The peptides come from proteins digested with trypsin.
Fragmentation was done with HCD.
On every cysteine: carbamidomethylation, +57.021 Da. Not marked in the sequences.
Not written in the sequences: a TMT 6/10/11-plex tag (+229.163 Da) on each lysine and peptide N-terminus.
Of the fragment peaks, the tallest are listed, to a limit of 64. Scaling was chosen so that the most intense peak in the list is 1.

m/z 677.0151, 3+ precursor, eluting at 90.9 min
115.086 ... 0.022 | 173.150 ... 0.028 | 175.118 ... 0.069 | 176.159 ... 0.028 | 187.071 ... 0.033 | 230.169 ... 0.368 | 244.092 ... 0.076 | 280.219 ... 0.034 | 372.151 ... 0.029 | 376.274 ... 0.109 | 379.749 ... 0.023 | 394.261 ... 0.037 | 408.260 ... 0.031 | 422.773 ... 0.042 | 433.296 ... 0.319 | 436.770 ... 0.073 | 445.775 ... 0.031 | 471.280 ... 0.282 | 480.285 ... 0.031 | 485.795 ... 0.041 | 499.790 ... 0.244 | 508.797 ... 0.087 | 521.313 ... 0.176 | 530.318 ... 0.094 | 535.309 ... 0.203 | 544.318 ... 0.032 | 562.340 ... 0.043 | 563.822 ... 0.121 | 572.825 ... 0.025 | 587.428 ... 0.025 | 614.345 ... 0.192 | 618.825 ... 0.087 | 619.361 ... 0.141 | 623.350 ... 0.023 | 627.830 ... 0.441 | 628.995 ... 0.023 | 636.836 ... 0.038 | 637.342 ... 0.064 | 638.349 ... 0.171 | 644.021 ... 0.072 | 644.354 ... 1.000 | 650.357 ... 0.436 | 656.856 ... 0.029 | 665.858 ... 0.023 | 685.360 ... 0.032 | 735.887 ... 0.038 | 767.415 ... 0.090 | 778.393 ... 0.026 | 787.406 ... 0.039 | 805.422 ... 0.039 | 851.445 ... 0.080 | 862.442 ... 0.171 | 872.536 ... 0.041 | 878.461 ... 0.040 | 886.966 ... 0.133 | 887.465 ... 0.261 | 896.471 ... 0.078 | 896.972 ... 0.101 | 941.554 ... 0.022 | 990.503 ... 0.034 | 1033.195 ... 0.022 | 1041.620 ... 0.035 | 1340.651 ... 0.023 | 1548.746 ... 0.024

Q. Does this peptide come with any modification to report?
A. Yes, record phosphorylation on S7.

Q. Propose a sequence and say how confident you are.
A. KGGGGGS[Phospho]GAGEGGEGK
Est. probability: 0.99

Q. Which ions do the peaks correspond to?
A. GE internal = 187.071; intact tag = 230.169; GEG internal = 244.092; y1 = 376.274; b4++ = 379.749; b5++ = 408.260; y2 = 433.296; b6++ = 436.770; b7-H3PO4++ = 471.280; b8-H3PO4++ = 499.790; b9-H3PO4++ = 535.309; y3 = 562.340; b10-H3PO4++ = 563.822; b1 = 587.428; y4 = 619.361; prec-H3PO4+++ = 644.354; b12-H3PO4++ = 656.856; b13-H3PO4++ = 685.360; b15-H3PO4++ = 778.393; y6-H2O = 787.406; y6 = 805.422; y7 = 862.442; b6 = 872.536; b7-H3PO4 = 941.554; y9 = 990.503

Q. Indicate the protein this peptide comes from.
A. Uncharacterized protein (CHLRE_01g032150v5, A0A2K3E6T1), residues 713 to 728.

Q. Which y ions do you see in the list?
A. y1, y2, y3, y4, y6, y7 and y9.